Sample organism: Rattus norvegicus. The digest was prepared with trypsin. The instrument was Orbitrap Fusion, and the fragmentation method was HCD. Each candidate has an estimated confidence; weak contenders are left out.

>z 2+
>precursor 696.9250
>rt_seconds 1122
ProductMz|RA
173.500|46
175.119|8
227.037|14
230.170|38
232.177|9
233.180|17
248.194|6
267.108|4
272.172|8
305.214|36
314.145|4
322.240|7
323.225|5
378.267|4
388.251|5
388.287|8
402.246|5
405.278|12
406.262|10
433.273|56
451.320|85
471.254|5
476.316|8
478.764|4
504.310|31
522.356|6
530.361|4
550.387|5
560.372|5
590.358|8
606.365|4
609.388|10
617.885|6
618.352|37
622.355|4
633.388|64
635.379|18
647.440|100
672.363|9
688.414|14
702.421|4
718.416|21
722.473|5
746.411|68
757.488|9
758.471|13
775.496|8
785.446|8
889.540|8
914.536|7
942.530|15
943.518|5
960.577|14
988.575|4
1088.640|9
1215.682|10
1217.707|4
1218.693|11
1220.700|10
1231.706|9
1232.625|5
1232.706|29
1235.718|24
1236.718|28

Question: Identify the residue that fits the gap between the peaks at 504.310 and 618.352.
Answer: Subtraction gives 114.042, which matches the residue mass of asparagine (N) (114.043).

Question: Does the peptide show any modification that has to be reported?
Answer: Yes, it is modified: a TMTpro tag on the N-terminus and a TMTpro tag on K7.

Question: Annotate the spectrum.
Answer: 451.320 [y1 +K[TMTpro]] | 550.387 [y2 +V] | 647.440 [y3 +P] | 775.496 [y4 +Q] | 388.251 [y4^2] | 889.540 [y5 +N] | 960.577 [y6 +A] | 433.273 [b1 +[TMTpro]-Q] | 504.310 [b2 +A] | 618.352 [b3 +N] | 746.411 [b4 +Q] | 942.530 [b6 +PV] | 757.488 [y4-H2O] | 758.471 [y4-NH3] | 405.278 [a1] | 476.316 [a2] | 590.358 [a3] | 718.416 [a4] | 914.536 [a6] | 688.414 [p-NH3^2] | 314.145 [internal-ANQ] | 305.214 [whole tag]

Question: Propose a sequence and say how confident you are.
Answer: [TMTpro]-QANQPVK[TMTpro] 99%

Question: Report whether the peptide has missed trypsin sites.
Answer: The peptide contains none.